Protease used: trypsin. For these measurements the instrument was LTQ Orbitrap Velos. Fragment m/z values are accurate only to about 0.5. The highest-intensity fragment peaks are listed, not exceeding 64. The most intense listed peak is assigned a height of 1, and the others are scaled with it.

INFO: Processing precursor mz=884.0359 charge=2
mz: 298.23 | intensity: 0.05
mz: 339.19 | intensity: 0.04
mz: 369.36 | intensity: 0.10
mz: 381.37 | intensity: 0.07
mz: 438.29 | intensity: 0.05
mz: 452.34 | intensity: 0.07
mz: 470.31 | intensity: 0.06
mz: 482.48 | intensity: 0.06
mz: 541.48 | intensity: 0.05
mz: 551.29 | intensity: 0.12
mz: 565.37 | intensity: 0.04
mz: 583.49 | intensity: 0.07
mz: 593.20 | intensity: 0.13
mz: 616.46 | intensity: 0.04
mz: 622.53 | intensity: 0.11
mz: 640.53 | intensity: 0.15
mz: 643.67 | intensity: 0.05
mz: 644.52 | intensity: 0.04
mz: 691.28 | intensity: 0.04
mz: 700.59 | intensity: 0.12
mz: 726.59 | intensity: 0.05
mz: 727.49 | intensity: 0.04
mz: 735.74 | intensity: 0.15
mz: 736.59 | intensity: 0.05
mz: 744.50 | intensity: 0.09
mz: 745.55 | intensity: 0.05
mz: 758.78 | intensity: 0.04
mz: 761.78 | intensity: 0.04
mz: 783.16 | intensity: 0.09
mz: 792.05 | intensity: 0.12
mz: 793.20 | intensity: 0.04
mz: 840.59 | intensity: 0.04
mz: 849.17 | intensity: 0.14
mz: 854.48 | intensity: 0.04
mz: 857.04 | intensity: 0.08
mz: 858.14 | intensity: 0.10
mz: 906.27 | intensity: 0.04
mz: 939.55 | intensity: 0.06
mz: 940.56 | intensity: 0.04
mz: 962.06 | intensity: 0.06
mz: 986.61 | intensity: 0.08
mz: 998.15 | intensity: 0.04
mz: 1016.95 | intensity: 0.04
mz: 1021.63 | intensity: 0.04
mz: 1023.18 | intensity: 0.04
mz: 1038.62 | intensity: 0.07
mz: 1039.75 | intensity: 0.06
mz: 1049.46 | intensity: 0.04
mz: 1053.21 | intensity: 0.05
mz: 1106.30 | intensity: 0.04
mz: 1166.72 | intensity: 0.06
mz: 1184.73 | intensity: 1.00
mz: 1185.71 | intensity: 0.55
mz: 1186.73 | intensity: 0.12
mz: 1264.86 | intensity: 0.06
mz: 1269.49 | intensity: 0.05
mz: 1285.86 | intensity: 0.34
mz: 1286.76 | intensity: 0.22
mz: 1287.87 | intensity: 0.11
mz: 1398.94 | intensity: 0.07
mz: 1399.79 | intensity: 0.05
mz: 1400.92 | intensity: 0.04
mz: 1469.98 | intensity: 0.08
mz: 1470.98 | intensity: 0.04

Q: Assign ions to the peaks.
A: 616.46 y(5) | 744.50 y(6) | 986.61 y(8) | 1184.73 y(10) | 593.20 y(10)^2 | 1285.86 y(11) | 1398.94 y(12) | 1469.98 y(13) | 735.74 y(13)^2 | 792.05 y(14)^2 | 298.23 b(3) | 369.36 b(4) | 482.48 b(5) | 583.49 b(6) | 1264.86 b(12) | 1166.72 y(10)-H2O | 783.16 y(14)-H2O^2 | 565.37 b(6)-H2O | 745.55 y(6)+i | 1185.71 y(10)+i | 1286.76 y(11)+i | 1399.79 y(12)+i | 1470.98 y(13)+i

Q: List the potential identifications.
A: ALLALTPTLEKLQEVK
Chance of being right: 0.99

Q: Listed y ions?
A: y5, y6, y8, y10, y11, y12, y13 and y14.